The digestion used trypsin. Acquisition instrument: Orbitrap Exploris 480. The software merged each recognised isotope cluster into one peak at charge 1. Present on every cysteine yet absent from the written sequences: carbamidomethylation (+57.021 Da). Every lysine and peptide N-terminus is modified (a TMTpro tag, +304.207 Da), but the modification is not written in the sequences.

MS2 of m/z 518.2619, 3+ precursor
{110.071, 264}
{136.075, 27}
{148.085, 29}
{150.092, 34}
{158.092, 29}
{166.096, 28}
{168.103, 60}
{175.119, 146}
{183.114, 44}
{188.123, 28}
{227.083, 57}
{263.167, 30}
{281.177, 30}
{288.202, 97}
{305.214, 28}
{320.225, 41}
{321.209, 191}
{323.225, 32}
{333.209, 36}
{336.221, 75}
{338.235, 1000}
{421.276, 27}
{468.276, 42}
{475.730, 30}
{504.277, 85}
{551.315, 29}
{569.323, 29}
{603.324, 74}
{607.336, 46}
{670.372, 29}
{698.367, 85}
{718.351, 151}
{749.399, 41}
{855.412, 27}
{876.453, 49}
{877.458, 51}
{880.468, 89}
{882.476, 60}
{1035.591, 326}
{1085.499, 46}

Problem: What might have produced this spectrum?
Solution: YTEHDEWIR - firm

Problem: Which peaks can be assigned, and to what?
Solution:
immonium H	110.071
y5	718.351
y1	175.119
y2	288.202
b3	698.367
y4	603.324
y8	1085.499
b1	468.276
b5++	475.730
b2	569.323
y1-NH3	158.092
a3	670.372
b2-H2O	551.315
intact tag	305.214
y6	855.412
immonium Y	136.075

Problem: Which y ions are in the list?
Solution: y1, y2, y4, y5, y6 and y8.

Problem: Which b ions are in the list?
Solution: b1, b2, b3 and b5.

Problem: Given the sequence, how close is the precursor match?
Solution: Calculation gives m/z 518.2620, hence an error of -0.2 ppm.